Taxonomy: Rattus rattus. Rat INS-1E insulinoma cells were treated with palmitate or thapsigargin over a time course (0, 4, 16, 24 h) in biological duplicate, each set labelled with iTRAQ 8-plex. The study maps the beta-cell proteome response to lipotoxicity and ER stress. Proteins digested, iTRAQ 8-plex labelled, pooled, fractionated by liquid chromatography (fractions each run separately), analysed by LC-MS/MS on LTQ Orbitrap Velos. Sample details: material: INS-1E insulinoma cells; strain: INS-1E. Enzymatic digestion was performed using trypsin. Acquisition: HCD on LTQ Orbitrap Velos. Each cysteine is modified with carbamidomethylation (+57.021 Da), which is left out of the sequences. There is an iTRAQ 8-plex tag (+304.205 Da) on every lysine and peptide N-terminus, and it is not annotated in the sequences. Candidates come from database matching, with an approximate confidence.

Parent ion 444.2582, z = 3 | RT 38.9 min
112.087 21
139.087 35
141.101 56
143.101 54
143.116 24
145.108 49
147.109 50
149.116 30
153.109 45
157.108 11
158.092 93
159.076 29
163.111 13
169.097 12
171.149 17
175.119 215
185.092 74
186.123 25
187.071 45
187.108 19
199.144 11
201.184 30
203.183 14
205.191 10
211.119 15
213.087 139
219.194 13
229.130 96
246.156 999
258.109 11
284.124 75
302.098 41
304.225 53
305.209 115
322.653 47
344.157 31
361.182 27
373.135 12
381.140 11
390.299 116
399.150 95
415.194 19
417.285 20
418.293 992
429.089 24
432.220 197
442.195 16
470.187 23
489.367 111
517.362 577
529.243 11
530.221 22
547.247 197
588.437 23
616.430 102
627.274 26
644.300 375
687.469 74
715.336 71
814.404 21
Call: LVVAPDADAR
Assignment confidence: 0.99
Next best: none
Chemical formula: C51[13C]7H99N16[15N]O18; Theoretical neutral mass: 1329.7559 Da; Mass error: -2.4 ppm; Bond coverage: 9 of 9; From protein: Zinc transporter 7 (Slc30a7, Q5BJM8); Protein positions: 342-351; Neutral mass: 1329.753 Da; Order not fixed by the main ion series: none
Peak assignments:
y(1): 175.119
y(2): 246.156
y(3): 361.182
y(4): 432.220
y(5): 547.247
y(6): 644.300
y(6)++: 322.653
y(7): 715.336
y(8): 814.404
b(1): 418.293
b(2): 517.362
b(3): 616.430
b(4): 687.469
y(1)-H2O: 157.108
y(1)-NH3: 158.092
y(2)-NH3: 229.130
y(3)-NH3: 344.157
y(4)-NH3: 415.194
y(5)-NH3: 530.221
y(6)-NH3: 627.274
a(1): 390.299
a(2): 489.367
a(3): 588.437
internal AP-CO: 141.101
internal DA-CO: 159.076
internal AP: 169.097
internal VV-CO: 171.149
internal PD-CO: 185.092
internal DA: 187.071
internal VV: 199.144
internal PD: 213.087
internal ADA: 258.109
internal APD: 284.124
internal DAD: 302.098
internal DADA: 373.135
internal PDAD: 399.150
internal PDADA: 470.187
Imm-R-NH3: 112.087
whole tag: 305.209